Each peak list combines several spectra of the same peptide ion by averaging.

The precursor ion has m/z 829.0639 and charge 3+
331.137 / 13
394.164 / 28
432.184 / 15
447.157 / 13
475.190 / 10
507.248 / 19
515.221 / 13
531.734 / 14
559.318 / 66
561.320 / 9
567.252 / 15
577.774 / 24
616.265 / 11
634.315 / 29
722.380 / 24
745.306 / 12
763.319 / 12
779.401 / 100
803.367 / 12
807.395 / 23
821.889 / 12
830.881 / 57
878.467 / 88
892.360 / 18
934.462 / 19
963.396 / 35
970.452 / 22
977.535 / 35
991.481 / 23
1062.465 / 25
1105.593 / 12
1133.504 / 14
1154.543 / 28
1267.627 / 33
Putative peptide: AC(+57.02)VTTTEEAVASC(+57.02)QVVGYPAMIK
Est. probability: 99%
Mods: carbamidomethylation on C2 and carbamidomethylation on C13
Chemical formula: C105H173N27O36S3
Share of listed intensity explained: 58%
Cleavages seen: 13 of 22
Marked peaks: 331.137 b3, 432.184 b4, 447.157 int ASC(+57.02)Q, 475.190 int SC(+57.02)QV, 515.221 b5-H2O, 559.318 y5, 616.265 b6-H2O, 722.380 y6, 745.306 b7-H2O, 763.319 b7, 779.401 y7, 878.467 y8, 892.360 b8, 963.396 b9, 977.535 y9, 1062.465 b10, 1105.593 y10, 1133.504 b11

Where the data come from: The origin of the sample is Zea mays. Dissociation method: CID.